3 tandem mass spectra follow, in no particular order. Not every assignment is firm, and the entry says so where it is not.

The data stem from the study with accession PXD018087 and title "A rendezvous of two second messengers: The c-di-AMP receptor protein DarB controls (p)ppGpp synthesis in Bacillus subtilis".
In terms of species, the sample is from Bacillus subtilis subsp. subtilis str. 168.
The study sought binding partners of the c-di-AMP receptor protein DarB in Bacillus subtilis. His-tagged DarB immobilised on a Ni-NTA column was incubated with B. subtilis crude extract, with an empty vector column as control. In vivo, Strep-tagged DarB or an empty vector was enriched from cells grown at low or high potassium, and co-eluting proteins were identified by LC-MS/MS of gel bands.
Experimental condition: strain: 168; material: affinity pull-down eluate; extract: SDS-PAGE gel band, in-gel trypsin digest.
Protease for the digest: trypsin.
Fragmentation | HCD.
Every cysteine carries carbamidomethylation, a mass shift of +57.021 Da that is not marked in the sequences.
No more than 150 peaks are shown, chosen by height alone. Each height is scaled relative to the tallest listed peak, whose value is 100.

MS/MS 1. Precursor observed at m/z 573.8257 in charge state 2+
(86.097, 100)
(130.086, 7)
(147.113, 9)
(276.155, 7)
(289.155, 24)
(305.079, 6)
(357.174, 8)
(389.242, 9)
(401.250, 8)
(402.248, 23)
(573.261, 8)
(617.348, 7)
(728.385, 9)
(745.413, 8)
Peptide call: TTPGLRMLEK as its M+1 isotope (prob. 65%)
Peak labels:
* 86.097 = immonium L/I
* 389.242 = y3
* 147.113 = y1
* 357.174 = b4
* 130.086 = y1-NH3
* 276.155 = y2

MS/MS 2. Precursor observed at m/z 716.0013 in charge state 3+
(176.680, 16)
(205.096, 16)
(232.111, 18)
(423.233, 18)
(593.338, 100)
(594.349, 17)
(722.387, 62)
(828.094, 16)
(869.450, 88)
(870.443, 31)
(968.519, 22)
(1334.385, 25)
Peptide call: GFVCVENDEQVFEGIFTR (prob. 90%)
Peak labels:
* 593.338 = y5
* 869.450 = y7
* 722.387 = y6
* 968.519 = y8
* 423.233 = y3
* 205.096 = b2

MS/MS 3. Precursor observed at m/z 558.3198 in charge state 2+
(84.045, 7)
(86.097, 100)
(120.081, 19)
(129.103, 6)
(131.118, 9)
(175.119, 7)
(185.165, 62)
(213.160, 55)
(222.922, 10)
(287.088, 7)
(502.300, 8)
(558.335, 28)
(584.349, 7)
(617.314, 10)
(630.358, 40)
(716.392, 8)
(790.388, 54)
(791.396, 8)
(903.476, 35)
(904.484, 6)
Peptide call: VLLCGAVLS(fo)R (prob. 85%)
Peak labels:
* 86.097 = immonium L/I
* 185.165 = a2
* 213.160 = b2
* 790.388 = y7
* 630.358 = y6
* 903.476 = y8
* 791.396 = y7 isotope
* 502.300 = y4
* 175.119 = y1
* 904.484 = y8 isotope